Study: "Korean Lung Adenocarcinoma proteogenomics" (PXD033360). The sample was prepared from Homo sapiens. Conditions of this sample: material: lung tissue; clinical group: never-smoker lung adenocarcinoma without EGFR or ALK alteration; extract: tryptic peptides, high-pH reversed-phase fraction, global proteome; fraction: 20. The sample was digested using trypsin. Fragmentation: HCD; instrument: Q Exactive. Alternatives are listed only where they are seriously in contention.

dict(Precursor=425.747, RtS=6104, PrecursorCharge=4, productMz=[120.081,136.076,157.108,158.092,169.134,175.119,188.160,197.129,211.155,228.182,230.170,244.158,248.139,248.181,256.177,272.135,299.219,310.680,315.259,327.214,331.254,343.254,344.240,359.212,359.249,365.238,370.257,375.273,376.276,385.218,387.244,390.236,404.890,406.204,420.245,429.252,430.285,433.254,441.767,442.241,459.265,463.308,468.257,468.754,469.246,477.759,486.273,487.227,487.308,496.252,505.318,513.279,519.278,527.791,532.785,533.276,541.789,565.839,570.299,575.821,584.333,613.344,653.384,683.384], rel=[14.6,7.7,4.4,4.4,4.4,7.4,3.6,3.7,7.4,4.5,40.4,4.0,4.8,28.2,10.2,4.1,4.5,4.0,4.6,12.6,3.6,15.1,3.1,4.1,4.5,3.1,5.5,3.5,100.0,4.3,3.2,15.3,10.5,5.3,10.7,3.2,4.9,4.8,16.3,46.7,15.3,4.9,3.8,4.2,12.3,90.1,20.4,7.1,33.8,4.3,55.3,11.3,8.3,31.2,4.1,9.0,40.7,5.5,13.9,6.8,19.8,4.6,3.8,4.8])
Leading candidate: RVADQLRDQLEK(tmt)
P(correct): 0.99
Formula: C69[13C]4H127N22[15N]O23 | Matched intensity: 63% | Bonds covered: 10 of 11 | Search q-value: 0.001 | Source protein: Myosin-14 (MYH14, Q7Z406) | Taxon: Homo sapiens
Fragment matches: 120.081: b2-NH3^2, 228.182: a2, 230.170: whole tag, 244.158: y2-H2O^2, 256.177: b2, 272.135: RD internal, 299.219: a3, 327.214: b3, 359.249: y1-NH3, 376.276: y1, 385.218: LRD internal, 420.245: b7^2, 442.241: b4, 468.754: b8-H2O^2, 469.246: b8-NH3^2, 477.759: b8^2, 487.308: y2-H2O, 505.318: y2, 513.279: DQLR internal, 532.785: b9-H2O^2, 533.276: b9-NH3^2, 541.789: b9^2, 565.839: y7^2, 570.299: b5, 683.384: b6